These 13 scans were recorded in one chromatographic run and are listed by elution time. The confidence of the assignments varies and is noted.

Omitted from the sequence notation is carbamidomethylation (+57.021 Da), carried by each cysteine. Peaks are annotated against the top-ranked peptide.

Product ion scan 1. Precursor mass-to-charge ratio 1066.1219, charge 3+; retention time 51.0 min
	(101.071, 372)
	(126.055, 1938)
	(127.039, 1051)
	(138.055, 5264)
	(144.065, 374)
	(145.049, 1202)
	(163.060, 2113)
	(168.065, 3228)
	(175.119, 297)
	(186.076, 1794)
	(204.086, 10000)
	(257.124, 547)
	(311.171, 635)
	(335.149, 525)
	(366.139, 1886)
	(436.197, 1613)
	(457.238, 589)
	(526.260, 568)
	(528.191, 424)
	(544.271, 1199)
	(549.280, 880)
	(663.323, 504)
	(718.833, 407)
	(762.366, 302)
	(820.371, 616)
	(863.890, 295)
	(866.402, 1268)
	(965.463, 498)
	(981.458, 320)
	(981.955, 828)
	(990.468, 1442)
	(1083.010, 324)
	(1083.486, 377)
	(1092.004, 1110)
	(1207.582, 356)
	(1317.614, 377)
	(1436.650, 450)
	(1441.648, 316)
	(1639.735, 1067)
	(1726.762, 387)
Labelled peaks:
* 175.119 = y1
* 335.149 = y2
* 436.197 = y3
* 549.280 = y4
* 663.323 = y5
* 1436.650 = y12
* 718.833 = y12²⁺
* 457.238 = b4
* 544.271 = b5
* 1317.614 = b12
* 311.171 = b3-H2O
* 526.260 = b5-H2O
* 138.055 = oxonium HexNAc fragment
* 144.065 = oxonium HexNAc fragment
* 168.065 = oxonium HexNAc-2H2O
* 186.076 = oxonium HexNAc-H2O
* 204.086 = oxonium HexNAc
* 366.139 = oxonium HexHexNAc
* 528.191 = oxonium Hex2HexNAc
* 990.468 = Y0²⁺
* 1092.004 = Y1²⁺
* 257.124 = QQ internal
* 101.071 = Imm-Q
Peptide matches:
1) VTQQSPTSM(ox)NQVN(HexNAc2Hex5)LTCR [very likely, 90%]
Backbone bonds with an ion: 7 of 16
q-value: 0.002

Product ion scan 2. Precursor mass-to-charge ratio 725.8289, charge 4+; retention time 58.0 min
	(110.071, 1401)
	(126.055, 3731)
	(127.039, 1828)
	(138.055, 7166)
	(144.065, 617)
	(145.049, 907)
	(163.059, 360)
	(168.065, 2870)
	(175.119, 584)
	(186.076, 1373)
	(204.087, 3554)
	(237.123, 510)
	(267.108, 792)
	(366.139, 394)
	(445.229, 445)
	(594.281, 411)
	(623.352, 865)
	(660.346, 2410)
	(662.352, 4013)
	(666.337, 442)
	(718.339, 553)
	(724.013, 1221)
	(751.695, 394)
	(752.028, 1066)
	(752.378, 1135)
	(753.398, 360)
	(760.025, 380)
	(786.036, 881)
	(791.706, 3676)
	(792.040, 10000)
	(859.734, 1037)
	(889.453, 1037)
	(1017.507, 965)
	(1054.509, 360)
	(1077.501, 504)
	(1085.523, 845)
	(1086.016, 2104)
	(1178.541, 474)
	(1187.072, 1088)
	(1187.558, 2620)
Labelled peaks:
* 175.119 = y1
* 623.352 = y5
* 889.453 = y7
* 445.229 = y7²⁺
* 1017.507 = y8
* 666.337 = y11²⁺
* 267.108 = b2
* 138.055 = oxonium HexNAc fragment
* 144.065 = oxonium HexNAc fragment
* 168.065 = oxonium HexNAc-2H2O
* 186.076 = oxonium HexNAc-H2O
* 204.087 = oxonium HexNAc
* 366.139 = oxonium HexHexNAc
* 724.013 = Y0³⁺
* 791.706 = Y1³⁺
* 1085.523 = Y0²⁺
* 110.071 = Imm-H
* 792.040 = Y1³⁺ iso1
* 1086.016 = Y0²⁺ iso1
Peptide matches:
1) HEN(HexNAc2Hex2)NTKDNSIQHEFSLTR [very likely, 90%]
Backbone bonds with an ion: 6 of 17
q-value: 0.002

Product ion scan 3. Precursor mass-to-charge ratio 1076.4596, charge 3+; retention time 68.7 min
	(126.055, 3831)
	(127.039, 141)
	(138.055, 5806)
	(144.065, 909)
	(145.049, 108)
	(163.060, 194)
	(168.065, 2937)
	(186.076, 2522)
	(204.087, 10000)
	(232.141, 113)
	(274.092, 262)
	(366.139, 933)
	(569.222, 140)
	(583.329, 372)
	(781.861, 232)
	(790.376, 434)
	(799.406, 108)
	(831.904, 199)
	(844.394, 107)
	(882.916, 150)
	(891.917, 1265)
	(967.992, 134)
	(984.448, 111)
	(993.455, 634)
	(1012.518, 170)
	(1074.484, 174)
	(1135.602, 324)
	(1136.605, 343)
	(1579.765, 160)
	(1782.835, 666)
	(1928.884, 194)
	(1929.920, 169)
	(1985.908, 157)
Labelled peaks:
* 232.141 = y2
* 583.329 = y5
* 799.406 = y7
* 138.055 = oxonium HexNAc fragment
* 144.065 = oxonium HexNAc fragment
* 168.065 = oxonium HexNAc-2H2O
* 186.076 = oxonium HexNAc-H2O
* 204.087 = oxonium HexNAc
* 366.139 = oxonium HexHexNAc
* 790.376 = Y0²⁺
* 891.917 = Y1²⁺
* 993.455 = Y2²⁺
* 1074.484 = Y3²⁺
* 1579.765 = Y0
* 1782.835 = Y1
* 1928.884 = Y1+Fuc
* 1985.908 = Y2
Peptide matches:
1) IQDFN(HexNAc5Hex3Fuc1)YTDHTLGR [very likely, 90%]
Backbone bonds with an ion: 3 of 12
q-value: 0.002

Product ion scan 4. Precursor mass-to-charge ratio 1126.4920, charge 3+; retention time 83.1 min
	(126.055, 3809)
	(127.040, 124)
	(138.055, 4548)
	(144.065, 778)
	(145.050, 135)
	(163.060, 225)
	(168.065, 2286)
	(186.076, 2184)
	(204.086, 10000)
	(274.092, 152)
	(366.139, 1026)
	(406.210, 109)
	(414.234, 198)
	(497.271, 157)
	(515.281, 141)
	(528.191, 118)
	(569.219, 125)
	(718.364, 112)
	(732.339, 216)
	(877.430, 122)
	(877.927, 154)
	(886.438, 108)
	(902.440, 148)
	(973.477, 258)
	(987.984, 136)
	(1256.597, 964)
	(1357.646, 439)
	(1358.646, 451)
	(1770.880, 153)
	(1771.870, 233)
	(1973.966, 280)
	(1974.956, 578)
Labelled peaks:
* 406.210 = y3
* 732.339 = y5
* 902.440 = y7
* 973.477 = y8
* 1256.597 = y11
* 1357.646 = y12
* 414.234 = b4
* 515.281 = b5
* 497.271 = b5-H2O
* 138.055 = oxonium HexNAc fragment
* 144.065 = oxonium HexNAc fragment
* 168.065 = oxonium HexNAc-2H2O
* 186.076 = oxonium HexNAc-H2O
* 204.086 = oxonium HexNAc
* 366.139 = oxonium HexHexNAc
* 528.191 = oxonium Hex2HexNAc
* 1770.880 = Y0
* 1973.966 = Y1
* 1358.646 = y12 iso1
* 1771.870 = Y0 iso1
* 1974.956 = Y1 iso1
Peptide matches:
1) ISNVTPADAGIYYCVK carrying about 1607 Da of N-glycan of unsettled composition [very likely, 90%]

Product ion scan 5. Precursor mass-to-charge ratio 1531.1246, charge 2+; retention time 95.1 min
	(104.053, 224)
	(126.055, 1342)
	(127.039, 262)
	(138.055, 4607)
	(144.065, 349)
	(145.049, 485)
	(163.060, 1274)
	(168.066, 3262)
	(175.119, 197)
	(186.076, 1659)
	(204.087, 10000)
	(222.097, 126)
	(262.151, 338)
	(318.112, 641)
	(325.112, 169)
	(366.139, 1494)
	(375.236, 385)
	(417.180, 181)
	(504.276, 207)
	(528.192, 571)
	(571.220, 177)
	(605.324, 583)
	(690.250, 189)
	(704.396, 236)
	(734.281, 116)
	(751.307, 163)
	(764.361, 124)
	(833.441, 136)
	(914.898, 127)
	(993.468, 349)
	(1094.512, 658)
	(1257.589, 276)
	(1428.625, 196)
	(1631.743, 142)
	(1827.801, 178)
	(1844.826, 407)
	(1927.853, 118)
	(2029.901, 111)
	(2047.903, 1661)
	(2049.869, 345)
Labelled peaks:
* 175.119 = y1
* 262.151 = y2
* 375.236 = y3
* 504.276 = y4
* 605.324 = y5
* 704.396 = y6
* 833.441 = y7
* 993.468 = y8
* 1094.512 = y9
* 1257.589 = y10
* 1428.625 = y12
* 764.361 = y13²⁺
* 318.112 = b3
* 417.180 = b4
* 751.307 = b7
* 571.220 = b6-NH3
* 734.281 = b7-NH3
* 138.055 = oxonium HexNAc fragment
* 144.065 = oxonium HexNAc fragment
* 168.066 = oxonium HexNAc-2H2O
* 186.076 = oxonium HexNAc-H2O
* 204.087 = oxonium HexNAc
* 366.139 = oxonium HexHexNAc
* 528.192 = oxonium Hex2HexNAc
* 1844.826 = Y0
* 2047.903 = Y1
* 104.053 = Imm-M
Peptide matches:
1) DAMVGN(HexNAc2Hex5)YTCEVTELSR [very likely, 90%]
Backbone bonds with an ion: 12 of 15
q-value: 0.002

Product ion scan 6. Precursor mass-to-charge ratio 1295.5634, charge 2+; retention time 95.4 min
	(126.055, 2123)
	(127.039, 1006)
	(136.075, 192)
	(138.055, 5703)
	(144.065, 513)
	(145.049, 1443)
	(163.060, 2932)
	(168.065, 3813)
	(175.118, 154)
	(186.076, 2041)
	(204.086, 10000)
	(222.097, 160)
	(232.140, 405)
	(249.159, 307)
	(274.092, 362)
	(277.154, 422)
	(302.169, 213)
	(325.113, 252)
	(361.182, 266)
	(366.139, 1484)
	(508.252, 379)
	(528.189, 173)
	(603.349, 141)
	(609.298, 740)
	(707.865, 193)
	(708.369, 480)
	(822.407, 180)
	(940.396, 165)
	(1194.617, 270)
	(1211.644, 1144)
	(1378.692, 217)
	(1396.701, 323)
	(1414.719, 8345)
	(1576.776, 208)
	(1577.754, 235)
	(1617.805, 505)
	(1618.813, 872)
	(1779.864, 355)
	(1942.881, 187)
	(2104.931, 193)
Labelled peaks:
* 175.118 = y1
* 232.140 = y2
* 361.182 = y3
* 508.252 = y4
* 609.298 = y5
* 708.369 = y6
* 822.407 = y7
* 277.154 = b2
* 603.349 = b5
* 249.159 = a2
* 138.055 = oxonium HexNAc fragment
* 144.065 = oxonium HexNAc fragment
* 168.065 = oxonium HexNAc-2H2O
* 186.076 = oxonium HexNAc-H2O
* 204.086 = oxonium HexNAc
* 366.139 = oxonium HexHexNAc
* 528.189 = oxonium Hex2HexNAc
* 707.865 = Y1²⁺
* 1211.644 = Y0
* 1414.719 = Y1
* 1617.805 = Y2
* 1779.864 = Y3
* 136.075 = Imm-Y
* 1618.813 = Y2 iso1
Peptide matches:
1) YLIN(HexNAc2Hex6)VTFEGR [very likely, 90%]
Backbone bonds with an ion: 8 of 9
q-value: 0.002

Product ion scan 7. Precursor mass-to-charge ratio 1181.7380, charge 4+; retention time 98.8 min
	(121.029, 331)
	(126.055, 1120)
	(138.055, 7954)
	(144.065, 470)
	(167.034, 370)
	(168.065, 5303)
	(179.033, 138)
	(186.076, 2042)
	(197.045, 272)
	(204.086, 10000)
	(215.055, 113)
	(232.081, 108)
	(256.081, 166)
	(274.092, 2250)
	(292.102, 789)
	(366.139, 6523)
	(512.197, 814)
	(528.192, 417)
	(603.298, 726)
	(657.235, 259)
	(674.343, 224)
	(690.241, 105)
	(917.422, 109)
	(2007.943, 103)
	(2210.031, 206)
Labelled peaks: no ion series assigned
Peptide matches: unassigned

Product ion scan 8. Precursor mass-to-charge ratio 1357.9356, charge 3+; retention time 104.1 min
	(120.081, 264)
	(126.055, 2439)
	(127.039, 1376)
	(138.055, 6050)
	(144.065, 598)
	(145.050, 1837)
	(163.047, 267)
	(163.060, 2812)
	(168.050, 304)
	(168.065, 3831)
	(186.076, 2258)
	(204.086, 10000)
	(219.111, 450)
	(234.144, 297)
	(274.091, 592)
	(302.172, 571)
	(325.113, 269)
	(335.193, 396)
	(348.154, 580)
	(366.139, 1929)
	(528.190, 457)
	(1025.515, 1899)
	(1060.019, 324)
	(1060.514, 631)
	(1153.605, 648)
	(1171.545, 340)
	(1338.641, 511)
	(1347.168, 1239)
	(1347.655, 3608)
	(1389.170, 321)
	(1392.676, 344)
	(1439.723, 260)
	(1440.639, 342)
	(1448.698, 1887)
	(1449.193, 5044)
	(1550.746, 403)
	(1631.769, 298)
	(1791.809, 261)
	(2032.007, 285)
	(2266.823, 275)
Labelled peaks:
* 234.144 = y2
* 335.193 = y3
* 1025.515 = y9
* 1153.605 = y10
* 1060.019 = y19²⁺
* 219.111 = b2
* 348.154 = b3
* 1171.545 = b21-NH3²⁺
* 138.055 = oxonium HexNAc fragment
* 144.065 = oxonium HexNAc fragment
* 168.065 = oxonium HexNAc-2H2O
* 186.076 = oxonium HexNAc-H2O
* 204.086 = oxonium HexNAc
* 366.139 = oxonium HexHexNAc
* 528.190 = oxonium Hex2HexNAc
* 1347.168 = Y0²⁺
* 1448.698 = Y1²⁺
* 302.172 = LTS internal
* 120.081 = Imm-F
* 1060.514 = y19²⁺ iso1
* 1449.193 = Y1²⁺ iso1
Peptide matches:
1) FAEIN(HexNAc2Hex6)GSALCSYNIKPSEYTLTSK [very likely, 90%]
Backbone bonds with an ion: 7 of 23
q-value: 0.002

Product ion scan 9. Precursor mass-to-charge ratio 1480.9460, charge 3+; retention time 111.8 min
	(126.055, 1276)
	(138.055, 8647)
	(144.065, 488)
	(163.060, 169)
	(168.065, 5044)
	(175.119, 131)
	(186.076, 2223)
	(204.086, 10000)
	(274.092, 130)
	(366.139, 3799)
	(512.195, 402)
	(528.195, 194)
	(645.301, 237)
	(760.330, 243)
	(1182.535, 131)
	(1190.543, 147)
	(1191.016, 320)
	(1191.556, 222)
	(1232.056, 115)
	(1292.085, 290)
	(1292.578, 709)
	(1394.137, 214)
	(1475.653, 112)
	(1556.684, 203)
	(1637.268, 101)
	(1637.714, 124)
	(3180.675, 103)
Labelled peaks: no ion series assigned
Peptide matches: not identified

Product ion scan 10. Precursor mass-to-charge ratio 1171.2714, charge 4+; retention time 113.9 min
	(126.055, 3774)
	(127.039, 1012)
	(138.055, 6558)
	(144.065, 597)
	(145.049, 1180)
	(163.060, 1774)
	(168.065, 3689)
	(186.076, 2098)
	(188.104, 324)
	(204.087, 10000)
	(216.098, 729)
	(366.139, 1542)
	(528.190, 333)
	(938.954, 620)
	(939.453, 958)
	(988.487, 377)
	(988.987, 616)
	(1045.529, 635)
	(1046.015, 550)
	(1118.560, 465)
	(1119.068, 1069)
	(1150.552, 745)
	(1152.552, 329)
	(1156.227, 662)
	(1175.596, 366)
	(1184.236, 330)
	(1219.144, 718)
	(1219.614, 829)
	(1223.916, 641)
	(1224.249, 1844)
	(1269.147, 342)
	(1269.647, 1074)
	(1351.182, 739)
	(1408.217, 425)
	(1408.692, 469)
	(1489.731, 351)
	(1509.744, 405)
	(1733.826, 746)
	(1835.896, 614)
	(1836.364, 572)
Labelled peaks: no ion series assigned
Peptide matches: no peptide assigned

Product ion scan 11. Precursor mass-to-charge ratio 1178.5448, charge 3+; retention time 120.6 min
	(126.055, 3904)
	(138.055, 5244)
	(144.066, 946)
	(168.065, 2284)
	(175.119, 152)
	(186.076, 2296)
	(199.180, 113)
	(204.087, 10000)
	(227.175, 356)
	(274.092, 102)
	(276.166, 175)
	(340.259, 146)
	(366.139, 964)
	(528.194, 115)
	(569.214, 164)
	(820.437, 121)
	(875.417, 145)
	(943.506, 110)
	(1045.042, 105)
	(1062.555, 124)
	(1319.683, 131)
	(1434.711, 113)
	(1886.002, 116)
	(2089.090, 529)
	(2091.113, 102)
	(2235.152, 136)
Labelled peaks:
* 175.119 = y1
* 276.166 = y2
* 227.175 = b2
* 340.259 = b3
* 199.180 = a2
* 138.055 = oxonium HexNAc fragment
* 144.066 = oxonium HexNAc fragment
* 168.065 = oxonium HexNAc-2H2O
* 186.076 = oxonium HexNAc-H2O
* 204.087 = oxonium HexNAc
* 366.139 = oxonium HexHexNAc
* 528.194 = oxonium Hex2HexNAc
* 943.506 = Y0²⁺
* 1045.042 = Y1²⁺
* 1886.002 = Y0
* 2089.090 = Y1
* 2235.152 = Y1+Fuc
Peptide matches:
1) ILIWEDGSLEINN(HexNAc5Hex3Fuc1)ITR [very likely, 90%]
Backbone bonds with an ion: 4 of 15
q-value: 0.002

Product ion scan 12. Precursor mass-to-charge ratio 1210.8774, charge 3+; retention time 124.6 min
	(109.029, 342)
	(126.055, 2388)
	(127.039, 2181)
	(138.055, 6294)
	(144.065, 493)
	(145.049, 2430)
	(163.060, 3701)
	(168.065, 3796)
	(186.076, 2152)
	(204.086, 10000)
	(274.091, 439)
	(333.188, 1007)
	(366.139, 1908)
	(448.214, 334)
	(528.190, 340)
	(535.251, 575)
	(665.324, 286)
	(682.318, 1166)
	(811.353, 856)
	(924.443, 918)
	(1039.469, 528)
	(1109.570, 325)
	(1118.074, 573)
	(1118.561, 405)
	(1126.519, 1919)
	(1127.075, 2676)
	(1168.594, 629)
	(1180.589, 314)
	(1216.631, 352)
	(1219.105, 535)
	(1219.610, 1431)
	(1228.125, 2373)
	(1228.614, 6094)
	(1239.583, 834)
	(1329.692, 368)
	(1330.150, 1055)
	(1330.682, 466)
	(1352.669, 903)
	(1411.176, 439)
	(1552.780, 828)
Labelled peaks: no ion series assigned
Peptide matches: no confident match

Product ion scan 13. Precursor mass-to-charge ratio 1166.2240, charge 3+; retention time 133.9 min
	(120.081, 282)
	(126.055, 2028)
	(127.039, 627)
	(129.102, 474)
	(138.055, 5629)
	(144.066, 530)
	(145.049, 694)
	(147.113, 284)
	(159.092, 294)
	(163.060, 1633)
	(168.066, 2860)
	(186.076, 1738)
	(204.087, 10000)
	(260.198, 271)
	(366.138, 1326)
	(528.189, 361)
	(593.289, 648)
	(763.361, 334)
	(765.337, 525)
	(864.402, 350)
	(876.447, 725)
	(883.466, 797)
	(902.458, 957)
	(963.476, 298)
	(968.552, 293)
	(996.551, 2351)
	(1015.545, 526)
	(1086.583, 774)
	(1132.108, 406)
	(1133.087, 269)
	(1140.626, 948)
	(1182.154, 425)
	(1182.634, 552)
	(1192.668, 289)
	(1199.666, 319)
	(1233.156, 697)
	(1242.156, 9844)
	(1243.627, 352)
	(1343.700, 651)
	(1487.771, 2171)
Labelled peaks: no ion series assigned
Peptide matches: unknown

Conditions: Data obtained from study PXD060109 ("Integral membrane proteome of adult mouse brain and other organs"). The sample was obtained from Mus musculus. Proteolysis: trypsin.